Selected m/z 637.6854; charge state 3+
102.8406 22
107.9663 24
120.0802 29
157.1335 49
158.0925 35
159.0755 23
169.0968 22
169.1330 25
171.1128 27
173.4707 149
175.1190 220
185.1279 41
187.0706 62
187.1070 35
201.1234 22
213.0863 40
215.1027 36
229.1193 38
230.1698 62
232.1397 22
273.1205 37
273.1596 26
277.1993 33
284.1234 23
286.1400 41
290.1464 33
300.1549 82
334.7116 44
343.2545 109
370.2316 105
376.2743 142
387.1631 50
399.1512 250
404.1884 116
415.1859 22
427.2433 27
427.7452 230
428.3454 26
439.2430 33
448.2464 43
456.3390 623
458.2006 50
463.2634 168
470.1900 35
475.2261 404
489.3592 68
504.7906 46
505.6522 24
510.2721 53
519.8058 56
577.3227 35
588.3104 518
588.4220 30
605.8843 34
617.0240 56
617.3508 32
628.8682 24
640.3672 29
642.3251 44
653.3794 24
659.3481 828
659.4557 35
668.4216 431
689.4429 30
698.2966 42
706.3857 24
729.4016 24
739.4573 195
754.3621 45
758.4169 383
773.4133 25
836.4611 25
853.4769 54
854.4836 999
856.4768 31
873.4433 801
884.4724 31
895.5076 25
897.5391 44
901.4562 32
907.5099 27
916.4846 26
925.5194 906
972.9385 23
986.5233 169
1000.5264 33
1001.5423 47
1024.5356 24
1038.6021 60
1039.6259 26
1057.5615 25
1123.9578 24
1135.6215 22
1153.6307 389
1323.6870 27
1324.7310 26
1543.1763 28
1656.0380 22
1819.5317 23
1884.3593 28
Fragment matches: internal AL-CO = 157.1335, y1-NH3 = 158.0925, internal DA-CO = 159.0755, internal VA = 171.1128, y1 = 175.1190, internal AL = 185.1279, internal DA = 187.0706, internal DV-CO = 187.1070, internal LD-CO = 201.1234, internal PD = 213.0863, internal DV = 215.1027, internal LD = 229.1193, whole tag = 230.1698, y2-NH3 = 273.1205, internal PDA = 284.1234, internal DVA = 286.1400, y2 = 290.1464, internal DAL = 300.1549, b1 = 343.2545, y3-NH3 = 387.1631, internal PDAD = 399.1512, y3 = 404.1884, internal DALD = 415.1859, a2 = 428.3454, b2 = 456.3390, y4-NH3 = 458.2006, internal PDADA = 470.1900, y4 = 475.2261, y5 = 588.3104, y6-NH3 = 642.3251, y6 = 659.3481, b4 = 668.4216, b5 = 739.4573, y7 = 758.4169, b6 = 854.4836, y8 = 873.4433, b7-H2O = 907.5099, b7 = 925.5194, y9 = 986.5233, b8 = 1038.6021, y10 = 1057.5615, b9-H2O = 1135.6215, b9 = 1153.6307
Putative peptide: [+229.1629]-LLPDADALDVALANDR
Posterior probability: 0.99
Alternative assignments: none in contention
Molecular formula: C80[13C]4H140N21[15N]O28
Theoretical neutral mass: 1910.0312 Da
Precursor error: +1.7 ppm
Explained intensity: 77%
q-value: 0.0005
Protein's organism: Chlamydomonas reinhardtii
Order not shown by the fragments: P3-D4

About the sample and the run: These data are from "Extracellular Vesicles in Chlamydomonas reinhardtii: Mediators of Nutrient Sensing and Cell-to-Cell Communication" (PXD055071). The sample comes from Chlamydomonas reinhardtii. The digest was prepared with trypsin. Acquisition: HCD on Orbitrap Fusion.